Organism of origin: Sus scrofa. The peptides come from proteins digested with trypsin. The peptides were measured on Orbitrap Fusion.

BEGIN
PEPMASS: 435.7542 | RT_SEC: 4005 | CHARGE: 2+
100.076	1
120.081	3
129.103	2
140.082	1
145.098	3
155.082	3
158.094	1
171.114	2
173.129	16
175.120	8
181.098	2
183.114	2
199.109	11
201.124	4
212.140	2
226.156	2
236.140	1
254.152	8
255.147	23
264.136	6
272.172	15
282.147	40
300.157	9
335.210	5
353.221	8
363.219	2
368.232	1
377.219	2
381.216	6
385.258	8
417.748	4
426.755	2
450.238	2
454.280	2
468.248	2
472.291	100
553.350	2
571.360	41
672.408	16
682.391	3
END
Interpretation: [Formyl]-VATVSLPR
Assignment confidence: strong, 90%
PTMs: formylation on the N-terminus
Molecular formula: C38H67N11O12
Monoisotopic mass: 869.4971 Da
Precursor error: -3.7 ppm
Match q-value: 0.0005
Measured neutral mass: 869.494 Da
Annotated peaks: a1 100.08 | y1-NH3 158.09 | a2 171.11 | int TV-CO 173.13 | y1 175.12 | b2-H2O 181.10 | int TV-H2O 183.11 | b2 199.11 | int TV 201.12 | y2-NH3 255.15 | y2 272.17 | b3-H2O 282.15 | b3 300.16 | y7-H2O(2+) 363.22 | y3-NH3 368.23 | b4-H2O 381.22 | y3 385.26 | parent-H2O(2+) 426.76 | y4-H2O 454.28 | b5-H2O 468.25 | y4 472.29 | y5-H2O 553.35 | y5 571.36 | y6 672.41